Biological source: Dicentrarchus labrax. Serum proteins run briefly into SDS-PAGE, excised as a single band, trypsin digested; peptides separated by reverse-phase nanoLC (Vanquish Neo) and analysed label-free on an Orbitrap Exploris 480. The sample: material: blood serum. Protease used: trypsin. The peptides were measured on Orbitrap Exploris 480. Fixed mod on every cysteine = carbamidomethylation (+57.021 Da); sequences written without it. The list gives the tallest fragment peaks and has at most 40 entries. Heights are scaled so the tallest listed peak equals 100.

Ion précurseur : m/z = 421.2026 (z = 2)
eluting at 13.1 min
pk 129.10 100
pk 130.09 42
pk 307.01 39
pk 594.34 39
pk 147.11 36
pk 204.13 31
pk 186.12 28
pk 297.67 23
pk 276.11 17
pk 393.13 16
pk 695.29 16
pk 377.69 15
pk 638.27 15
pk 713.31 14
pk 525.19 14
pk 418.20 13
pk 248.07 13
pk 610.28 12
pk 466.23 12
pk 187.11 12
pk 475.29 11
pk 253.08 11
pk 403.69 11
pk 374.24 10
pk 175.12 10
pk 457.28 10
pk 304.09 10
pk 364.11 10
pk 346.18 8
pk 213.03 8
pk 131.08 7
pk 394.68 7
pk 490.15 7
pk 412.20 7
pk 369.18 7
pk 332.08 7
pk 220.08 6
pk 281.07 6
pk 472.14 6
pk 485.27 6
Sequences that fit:
1) SCHT(-h2o)GLGK	likely, 80%
Precursor neutral mass: 840.391 Da
Peak labels: 129.10 (y1-H2O), 130.09 (y1-NH3), 147.11 (y1), 186.12 (y2-H2O), 187.11 (y2-NH3), 204.13 (y2), 220.08 (a2), 248.07 (b2), 297.67 (y6++), 369.18 (y7-NH3++), 374.24 (y4), 377.69 (y7++), 412.20 (p-H2O++), 457.28 (y5), 525.19 (b5), 594.34 (y6), 610.28 (a6), 638.27 (b6), 695.29 (b7)